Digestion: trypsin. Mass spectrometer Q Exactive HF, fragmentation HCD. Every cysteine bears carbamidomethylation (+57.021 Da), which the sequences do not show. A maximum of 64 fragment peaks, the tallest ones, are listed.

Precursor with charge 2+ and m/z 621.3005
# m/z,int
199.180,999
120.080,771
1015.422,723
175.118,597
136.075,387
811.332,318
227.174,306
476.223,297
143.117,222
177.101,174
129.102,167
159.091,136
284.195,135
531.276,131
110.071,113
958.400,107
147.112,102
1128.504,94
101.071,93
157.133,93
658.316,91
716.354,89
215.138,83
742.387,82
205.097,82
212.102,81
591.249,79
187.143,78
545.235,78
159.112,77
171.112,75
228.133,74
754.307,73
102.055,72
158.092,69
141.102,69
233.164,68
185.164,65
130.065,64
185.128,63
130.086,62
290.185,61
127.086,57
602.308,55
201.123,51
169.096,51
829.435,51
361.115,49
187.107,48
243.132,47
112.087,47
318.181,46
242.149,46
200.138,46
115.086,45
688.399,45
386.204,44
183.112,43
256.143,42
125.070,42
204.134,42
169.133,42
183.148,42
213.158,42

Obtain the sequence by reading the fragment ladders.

The uncharged mass of the precursor at m/z 621.3005 (2+) is 1240.586 Da.

y-ion ladder, read starting at the C-terminus, from H2O plus a proton (19.018):
y1 175.118: +156.100 = R
y3 476.223: +301.105 = a gap that fits D + W (order open)
y4 591.249: +115.026 = D
y5 754.307: +163.058 = Y
y6 811.332: +57.025 = G
y7 958.400: +147.068 = F
y8 1015.422: +57.022 = G
y9 1128.504: +113.082 = L/I
Final y -> MH+: 113.09 = L/I

For the b series, read from the N-terminus and start from a proton (1.007):
b2 227.174: +226.167 = a gap consistent with L/I + L/I
b3 284.195: +57.021 = G

Putting the steps together: LLGFGYD<301.105>R. This is not a full sequence. Any L could be I.

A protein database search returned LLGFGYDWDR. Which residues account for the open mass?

- WD: calculated 301.106, observed 301.105
Total: 1240.588 Da calculated, 1240.586 Da from the precursor.

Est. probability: 99%
Peak identities: 112.087 immonium R-NH3 | 120.080 immonium F | 136.075 immonium Y | 143.117 internal-LG-CO | 158.092 y1-NH3 | 159.091 immonium W | 171.112 internal-LG | 175.118 y1 | 177.101 internal-GF-CO | 199.180 a2 | 205.097 internal-GF | 227.174 b2 | 284.195 b3 | 318.181 internal-LGF | 476.223 y3 | 591.249 y4 | 754.307 y5 | 811.332 y6 | 958.400 y7 | 1015.422 y8 | 1128.504 y9